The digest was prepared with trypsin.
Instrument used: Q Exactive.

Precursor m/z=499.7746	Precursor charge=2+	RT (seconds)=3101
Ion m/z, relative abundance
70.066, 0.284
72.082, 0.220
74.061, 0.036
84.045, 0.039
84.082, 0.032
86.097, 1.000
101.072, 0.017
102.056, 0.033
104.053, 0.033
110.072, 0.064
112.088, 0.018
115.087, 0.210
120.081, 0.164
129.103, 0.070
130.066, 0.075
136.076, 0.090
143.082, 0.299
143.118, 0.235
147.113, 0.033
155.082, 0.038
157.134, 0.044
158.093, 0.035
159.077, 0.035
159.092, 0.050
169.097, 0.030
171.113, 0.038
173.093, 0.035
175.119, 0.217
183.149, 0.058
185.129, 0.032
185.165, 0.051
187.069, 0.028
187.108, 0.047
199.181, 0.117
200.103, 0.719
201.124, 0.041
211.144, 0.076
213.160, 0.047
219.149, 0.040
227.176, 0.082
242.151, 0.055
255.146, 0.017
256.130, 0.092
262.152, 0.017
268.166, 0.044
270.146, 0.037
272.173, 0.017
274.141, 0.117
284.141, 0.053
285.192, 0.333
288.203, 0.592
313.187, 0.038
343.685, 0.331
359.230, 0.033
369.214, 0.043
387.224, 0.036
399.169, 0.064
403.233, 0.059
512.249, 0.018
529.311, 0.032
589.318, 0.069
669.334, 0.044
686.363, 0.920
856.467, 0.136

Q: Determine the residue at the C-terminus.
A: Arginine [R].

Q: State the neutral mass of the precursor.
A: The neutral mass is 997.535 Da, from (m/z − 1.00728) × 2.

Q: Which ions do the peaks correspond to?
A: 175.119 [y1 +R]; 288.203 [y2 +L]; 403.233 [y3 +D]; 686.363 [y5 +PW]; 343.685 [y5^2]; 856.467 [y7 +GL]; 143.082 [b2 +AA]; 200.103 [b3 +G]; 313.187 [b4 +L]; 158.093 [y1-NH3]; 669.334 [y5-NH3]; 115.087 [a2]; 285.192 [a4]; 143.118 [internal-GL-CO]; 171.113 [internal-GL]; 183.149 [internal-LP-CO]; 211.144 [internal-LP]; 242.151 [internal-AGL]; 268.166 [internal-GLP]; 284.141 [internal-PW]; 399.169 [internal-PWD]; 512.249 [internal-LPWD]; 70.066 [Imm-P]; 86.097 [Imm-L/I]; 112.088 [Imm-R-NH3]; 159.092 [Imm-W]

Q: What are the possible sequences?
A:
1. AAGLPWDLR [high, 99%]

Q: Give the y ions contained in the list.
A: y1, y2, y3, y5 and y7.